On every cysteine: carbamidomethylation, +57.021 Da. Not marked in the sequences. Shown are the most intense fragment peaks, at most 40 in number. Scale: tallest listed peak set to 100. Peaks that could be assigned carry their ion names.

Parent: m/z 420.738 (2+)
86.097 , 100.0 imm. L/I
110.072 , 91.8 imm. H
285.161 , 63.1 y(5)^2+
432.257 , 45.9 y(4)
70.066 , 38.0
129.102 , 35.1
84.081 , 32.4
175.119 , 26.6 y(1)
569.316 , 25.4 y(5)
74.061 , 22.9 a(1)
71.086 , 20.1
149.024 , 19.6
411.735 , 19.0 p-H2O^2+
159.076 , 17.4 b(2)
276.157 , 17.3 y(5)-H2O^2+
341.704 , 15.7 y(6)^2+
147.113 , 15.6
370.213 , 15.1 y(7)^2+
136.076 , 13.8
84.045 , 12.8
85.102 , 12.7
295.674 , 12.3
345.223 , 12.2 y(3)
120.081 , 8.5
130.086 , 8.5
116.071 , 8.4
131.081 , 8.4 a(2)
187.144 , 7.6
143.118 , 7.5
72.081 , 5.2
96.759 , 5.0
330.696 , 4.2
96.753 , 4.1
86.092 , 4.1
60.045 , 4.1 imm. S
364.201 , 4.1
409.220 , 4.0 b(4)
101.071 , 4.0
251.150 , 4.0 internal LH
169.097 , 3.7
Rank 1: TGLHSGLR
Confidence: very strong
Modified residues: none; Elemental formula: C35H61N13O11; Calculated mass: 839.4613 Da; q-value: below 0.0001

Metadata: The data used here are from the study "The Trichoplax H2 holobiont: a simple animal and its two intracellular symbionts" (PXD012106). The sample material stems from Trichoplax sp. H2. Sample conditions: material: whole animals. Proteins were digested with trypsin. Mass spectrometer: Q Exactive. Fragmentation method: HCD.